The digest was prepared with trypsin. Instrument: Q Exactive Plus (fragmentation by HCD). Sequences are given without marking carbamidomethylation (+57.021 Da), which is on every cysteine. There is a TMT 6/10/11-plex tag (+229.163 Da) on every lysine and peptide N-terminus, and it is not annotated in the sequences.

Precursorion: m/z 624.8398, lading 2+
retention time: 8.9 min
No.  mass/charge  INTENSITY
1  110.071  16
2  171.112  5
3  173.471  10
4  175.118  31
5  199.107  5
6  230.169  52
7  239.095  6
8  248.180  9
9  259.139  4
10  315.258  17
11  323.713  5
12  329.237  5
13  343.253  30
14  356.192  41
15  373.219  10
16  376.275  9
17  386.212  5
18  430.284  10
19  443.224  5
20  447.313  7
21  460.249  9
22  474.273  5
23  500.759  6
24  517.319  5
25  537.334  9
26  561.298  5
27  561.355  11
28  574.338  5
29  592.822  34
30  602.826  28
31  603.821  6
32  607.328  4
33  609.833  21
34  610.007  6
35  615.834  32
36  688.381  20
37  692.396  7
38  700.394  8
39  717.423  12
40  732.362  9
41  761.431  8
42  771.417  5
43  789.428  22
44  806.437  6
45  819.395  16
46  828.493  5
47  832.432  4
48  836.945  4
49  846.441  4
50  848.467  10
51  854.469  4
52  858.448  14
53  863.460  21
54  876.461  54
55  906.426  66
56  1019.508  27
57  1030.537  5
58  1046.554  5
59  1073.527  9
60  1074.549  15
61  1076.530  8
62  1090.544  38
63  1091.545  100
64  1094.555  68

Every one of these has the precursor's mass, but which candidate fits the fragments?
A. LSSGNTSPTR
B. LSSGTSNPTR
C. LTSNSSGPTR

A; LSSGNTSPTR. Series b and y, matched ions: 14 for A, 11 for B and 7 for C.

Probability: 99%
Fragment matches:
mz,ion
171.112,internal PT-CO
175.118,y1
199.107,internal PT
230.169,intact tag
259.139,y2-NH3
315.258,a1
343.253,b1
356.192,y3-NH3
373.219,y3
430.284,b2
443.224,y4-NH3
460.249,y4
517.319,b3
561.298,y5
574.338,b4
615.834,parent-H2O^2
688.381,b5
732.362,y7
761.431,a6
771.417,b6-H2O
789.428,b6
819.395,y8
848.467,a7
858.448,b7-H2O
876.461,b7
906.426,y9